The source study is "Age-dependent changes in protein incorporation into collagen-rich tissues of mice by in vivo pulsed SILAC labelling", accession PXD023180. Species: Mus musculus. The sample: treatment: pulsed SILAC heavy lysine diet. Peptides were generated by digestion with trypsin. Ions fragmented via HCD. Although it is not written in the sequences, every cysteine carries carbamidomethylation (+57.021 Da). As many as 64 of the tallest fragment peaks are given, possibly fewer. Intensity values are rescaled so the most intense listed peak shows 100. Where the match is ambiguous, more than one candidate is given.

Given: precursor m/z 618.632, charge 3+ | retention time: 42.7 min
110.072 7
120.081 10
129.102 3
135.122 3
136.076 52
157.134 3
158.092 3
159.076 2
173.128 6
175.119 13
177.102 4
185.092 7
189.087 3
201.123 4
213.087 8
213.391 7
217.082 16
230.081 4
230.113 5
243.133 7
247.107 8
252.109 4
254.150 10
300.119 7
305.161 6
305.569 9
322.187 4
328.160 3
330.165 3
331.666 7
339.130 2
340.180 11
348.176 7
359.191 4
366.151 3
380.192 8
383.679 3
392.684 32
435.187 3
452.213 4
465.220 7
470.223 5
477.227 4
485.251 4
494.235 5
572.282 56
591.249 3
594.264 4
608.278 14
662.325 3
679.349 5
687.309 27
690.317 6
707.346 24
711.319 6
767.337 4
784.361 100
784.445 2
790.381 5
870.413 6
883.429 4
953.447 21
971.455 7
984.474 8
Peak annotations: 110.072 (Imm-H), 120.081 (Imm-F), 136.076 (Imm-Y), 158.092 (y1-17), 173.128 (int. TV-28), 175.119 (y1), 185.092 (int. PD-28), 201.123 (int. TV), 213.087 (int. PD), 243.133 (b2), 252.109 (int. HN), 300.119 (int. PDS), 305.161 (y2-17), 322.187 (y2), 328.160 (int. NNV), 366.151 (int. HNN), 380.192 (b3), 383.679 (y6-18^2+), 392.684 (y6^2+), 465.220 (int. HNNV), 477.227 (b8-18^2+), 485.251 (y3), 494.235 (b4), 572.282 (y4), 591.249 (b5-17), 608.278 (b5), 679.349 (a6), 687.309 (y5), 690.317 (b6-17), 707.346 (b6), 767.337 (y6-17), 784.361 (y6), 870.413 (b7), 883.429 (y7), 953.447 (b8-18), 971.455 (b8), 984.474 (y8)
Best candidate: LEHNNVYTVPDSYFR
Chance of being right: 99%
Modifications: none
Elemental formula: C84H120N22O26
Share of listed intensity explained: 77%
Bond coverage: 13 of 14
From protein: Fibromodulin (Fmod, P50608)
Position in protein: 251-265
Taxon: Mus musculus
Observed mass: 1852.874 Da
Specificity: one end was not made by the enzyme